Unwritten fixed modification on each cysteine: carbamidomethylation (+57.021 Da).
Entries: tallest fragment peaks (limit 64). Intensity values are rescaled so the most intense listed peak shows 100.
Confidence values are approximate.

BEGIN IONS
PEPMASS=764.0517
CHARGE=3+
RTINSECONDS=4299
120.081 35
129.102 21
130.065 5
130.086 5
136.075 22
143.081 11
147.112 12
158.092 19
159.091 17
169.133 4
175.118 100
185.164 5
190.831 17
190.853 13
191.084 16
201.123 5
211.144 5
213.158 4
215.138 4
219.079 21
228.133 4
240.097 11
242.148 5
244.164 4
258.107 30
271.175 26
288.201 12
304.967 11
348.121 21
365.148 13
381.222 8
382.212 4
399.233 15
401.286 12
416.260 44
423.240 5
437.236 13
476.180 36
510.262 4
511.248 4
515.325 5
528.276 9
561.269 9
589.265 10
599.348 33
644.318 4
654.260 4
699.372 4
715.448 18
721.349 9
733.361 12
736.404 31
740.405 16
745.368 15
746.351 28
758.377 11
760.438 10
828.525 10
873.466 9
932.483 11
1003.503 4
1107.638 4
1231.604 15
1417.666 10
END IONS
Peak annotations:
- 175.118: y1
- 288.201: y2
- 401.286: y3
- 760.438: y6
- 932.483: y8
- 1231.604: y11
- 599.348: b5
- 736.404: b6
- 873.466: b7
- 437.236: b7++
- 644.318: b10++
- 158.092: y1-NH3
- 271.175: y2-NH3
- 758.377: parent-NH3+++
- 159.091: W immonium
Assignment: RLITDHHWNNAGDLMDLIR (99%)
Modified residues: none
Elemental formula: C99H156N32O29S
Mass error: -4.5 ppm
Cleavages seen: 10 of 18
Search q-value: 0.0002
Protein: Translation initiation factor eIF2B subunit beta (Eif2b2, Q99LD9)

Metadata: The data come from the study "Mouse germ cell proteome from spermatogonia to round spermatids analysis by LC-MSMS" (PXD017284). The sample was prepared from Mus musculus. Sample details: material: male germ cells; fraction: fraction 4. Proteins were proteolysed with trypsin. Spectra were recorded on Q Exactive HF using HCD fragmentation.